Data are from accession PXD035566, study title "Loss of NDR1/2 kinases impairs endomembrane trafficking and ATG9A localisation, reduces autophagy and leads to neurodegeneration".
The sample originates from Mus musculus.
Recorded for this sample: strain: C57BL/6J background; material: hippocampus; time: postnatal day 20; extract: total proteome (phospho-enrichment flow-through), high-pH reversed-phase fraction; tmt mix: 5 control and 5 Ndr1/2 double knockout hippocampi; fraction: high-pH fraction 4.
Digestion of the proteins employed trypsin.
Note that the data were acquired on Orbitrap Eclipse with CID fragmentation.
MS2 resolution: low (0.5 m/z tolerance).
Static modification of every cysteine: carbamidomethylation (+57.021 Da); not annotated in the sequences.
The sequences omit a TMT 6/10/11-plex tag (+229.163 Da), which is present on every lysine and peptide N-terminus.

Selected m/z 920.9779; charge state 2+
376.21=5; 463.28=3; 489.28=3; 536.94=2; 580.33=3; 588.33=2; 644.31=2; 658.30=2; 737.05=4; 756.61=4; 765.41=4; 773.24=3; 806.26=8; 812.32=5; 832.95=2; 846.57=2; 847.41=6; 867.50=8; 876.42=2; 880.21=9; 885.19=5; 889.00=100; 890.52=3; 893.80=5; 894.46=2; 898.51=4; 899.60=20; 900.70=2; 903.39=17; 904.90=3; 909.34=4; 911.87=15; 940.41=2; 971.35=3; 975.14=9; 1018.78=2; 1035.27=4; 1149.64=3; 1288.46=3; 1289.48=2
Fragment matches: 376.21: y1; 489.28: y2; 588.33: y3; 644.31: b4; 773.24: b5; 806.26: y4; 903.39: y5-H2O or b6-NH3; 911.87: parent-H2O++; 1035.27: b7
Putative IDs:
1. SNNVEM[Oxidation]DW[Dioxidation]VLK	0.90
Modified residues: oxidation on M6 and dioxidation on W8
Chemical formula: C74[13C]8H131N17[15N]2O26S
Monoisotopic mass: 1839.9442 Da
Error: -1.6 ppm
Explained intensity: 21%
Cleavages seen: 6 of 10
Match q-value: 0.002
From protein: Heterogeneous nuclear ribonucleoprotein H (Hnrnph1, O35737)
Position in protein: 88-98
Organism: Mus musculus